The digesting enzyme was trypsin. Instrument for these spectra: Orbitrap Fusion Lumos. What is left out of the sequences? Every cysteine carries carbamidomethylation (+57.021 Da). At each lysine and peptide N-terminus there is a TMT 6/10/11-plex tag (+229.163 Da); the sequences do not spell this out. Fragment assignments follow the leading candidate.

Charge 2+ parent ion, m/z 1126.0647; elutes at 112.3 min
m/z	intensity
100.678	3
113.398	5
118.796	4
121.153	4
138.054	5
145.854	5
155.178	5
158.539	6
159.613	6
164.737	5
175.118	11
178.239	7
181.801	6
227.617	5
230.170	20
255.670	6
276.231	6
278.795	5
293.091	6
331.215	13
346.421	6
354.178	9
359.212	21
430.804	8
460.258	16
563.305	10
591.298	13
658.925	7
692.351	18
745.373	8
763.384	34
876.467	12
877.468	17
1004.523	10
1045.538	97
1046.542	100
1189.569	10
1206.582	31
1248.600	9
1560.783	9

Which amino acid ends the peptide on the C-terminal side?
Arginine (R)

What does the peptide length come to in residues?
The peptide is 17 residues long.

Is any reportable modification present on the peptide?
No reportable modification.

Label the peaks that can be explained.
175.118	y1 +R
1045.538	y8
359.212	b1 +E
460.258	b2 +T
591.298	b3 +M
692.351	b4 +T
763.384	b5 +A
876.467	b6 +L
1004.523	b7 +Q
1206.582	b9 +SD
745.373	b5-H2O
331.215	a1
563.305	a3
354.178	int(PQQ)
230.170	intact tag
1046.542	y8 isotope

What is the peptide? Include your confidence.
ETMTALQSDPQQQELFR
Confidence: 99%

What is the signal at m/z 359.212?
Ion b1 is the peak at m/z 359.212: the first residue (E), charge 1+.